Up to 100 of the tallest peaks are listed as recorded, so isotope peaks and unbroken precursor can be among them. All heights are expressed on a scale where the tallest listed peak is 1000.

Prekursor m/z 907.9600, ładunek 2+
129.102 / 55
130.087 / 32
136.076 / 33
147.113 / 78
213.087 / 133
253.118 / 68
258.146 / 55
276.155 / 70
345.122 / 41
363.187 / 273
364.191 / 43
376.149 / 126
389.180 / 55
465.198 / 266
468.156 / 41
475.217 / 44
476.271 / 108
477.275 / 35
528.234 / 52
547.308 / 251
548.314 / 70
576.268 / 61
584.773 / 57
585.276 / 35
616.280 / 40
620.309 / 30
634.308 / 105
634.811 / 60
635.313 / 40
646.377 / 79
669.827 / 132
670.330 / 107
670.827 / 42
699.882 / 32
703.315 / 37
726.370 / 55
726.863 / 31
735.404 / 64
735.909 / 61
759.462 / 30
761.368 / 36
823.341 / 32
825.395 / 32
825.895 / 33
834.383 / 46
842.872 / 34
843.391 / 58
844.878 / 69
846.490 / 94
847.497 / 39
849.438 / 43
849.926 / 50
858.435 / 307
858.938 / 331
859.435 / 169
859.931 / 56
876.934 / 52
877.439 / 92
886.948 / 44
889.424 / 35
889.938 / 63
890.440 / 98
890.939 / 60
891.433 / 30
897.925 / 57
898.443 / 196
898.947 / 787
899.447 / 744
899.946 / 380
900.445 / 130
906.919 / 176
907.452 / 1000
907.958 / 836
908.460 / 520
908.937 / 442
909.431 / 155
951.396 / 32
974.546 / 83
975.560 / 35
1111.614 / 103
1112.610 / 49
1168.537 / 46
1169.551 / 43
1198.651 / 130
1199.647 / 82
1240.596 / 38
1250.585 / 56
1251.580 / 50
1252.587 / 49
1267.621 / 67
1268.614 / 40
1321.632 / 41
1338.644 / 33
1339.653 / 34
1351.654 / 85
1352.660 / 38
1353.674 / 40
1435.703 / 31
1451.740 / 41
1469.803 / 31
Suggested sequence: (+42.01)-GMDASLSHQSLVALSEK
Estimated confidence: 90%
Runners-up: nothing close
Formula: C76H127N21O28S; Theoretical neutral mass: 1813.8880 Da; Protein match: HAUS augmin-like complex subunit 1 (HAUS1, Q96CS2); Species: Homo sapiens; Observed mass: 1813.905 Da; Order not fixed by the main ion series: M2-D3, S5-L6
Matched peaks: 898.947 -> p-H2O(2+), 899.447 -> p-H2O(2+)+i, 899.946 -> p-H2O(2+)+2i, 858.938 -> y16(2+)+i, 858.435 -> y16(2+), 363.187 -> y3, 547.308 -> y5, 859.435 -> y16(2+)+2i, 900.445 -> p-H2O(2+)+3i, 1198.651 -> y11, 476.271 -> y4, 1111.614 -> y10, 846.490 -> y8, 974.546 -> y9, 1199.647 -> y11+i, 646.377 -> y6, 147.113 -> y1, 276.155 -> y2, 548.314 -> y5+i, 735.404 -> y14(2+), 735.909 -> y14(2+)+i, 576.268 -> b11-H2O(2+), 1250.585 -> b12-H2O, 859.931 -> y16(2+)+3i, 258.146 -> y2-H2O, 129.102 -> y1-H2O, 849.926 -> y16-NH3(2+), 1251.580 -> b12-H2O+i, 1252.587 -> b12-H2O+2i, 1112.610 -> y10+i, 364.191 -> y3+i, 849.438 -> y16-H2O(2+), 1321.632 -> b13-H2O, 847.497 -> y8+i, 761.368 -> b15-H2O(2+), 477.275 -> y4+i, 823.341 -> b8-H2O, 951.396 -> b9-H2O, 130.087 -> y1-NH3, 699.882 -> y13(2+), 1435.703 -> b14-NH3, 1469.803 -> y14, 726.863 -> b14(2+), 759.462 -> y7

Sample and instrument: The sample under study is from Homo sapiens. Proteolytic enzyme: trypsin. The fragments were produced by HCD.